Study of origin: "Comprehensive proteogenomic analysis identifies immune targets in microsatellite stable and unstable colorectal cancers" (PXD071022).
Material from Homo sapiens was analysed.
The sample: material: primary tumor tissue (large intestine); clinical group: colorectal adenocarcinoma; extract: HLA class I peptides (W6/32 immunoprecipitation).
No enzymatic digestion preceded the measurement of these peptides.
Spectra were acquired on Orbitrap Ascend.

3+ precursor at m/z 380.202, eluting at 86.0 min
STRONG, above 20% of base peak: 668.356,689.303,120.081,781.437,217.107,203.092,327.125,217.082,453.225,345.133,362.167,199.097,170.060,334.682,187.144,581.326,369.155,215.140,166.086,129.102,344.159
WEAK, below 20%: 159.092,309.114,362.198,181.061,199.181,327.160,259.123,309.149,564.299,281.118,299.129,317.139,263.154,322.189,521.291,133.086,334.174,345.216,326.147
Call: DELLSKMRF
Probability correct: 0.99
Alternatives: -
PTMs: none
Backbone bonds with an ion: 6 of 8
From protein: Synapse-associated protein 1 (SYAP1, Q96A49)
Annotated peaks:
imm(F)	120.081
y1	166.086
a2	217.082
y2	322.189
y5++	334.682
y3	453.225
y4-NH3	564.299
y4	581.326
y5	668.356
y6	781.437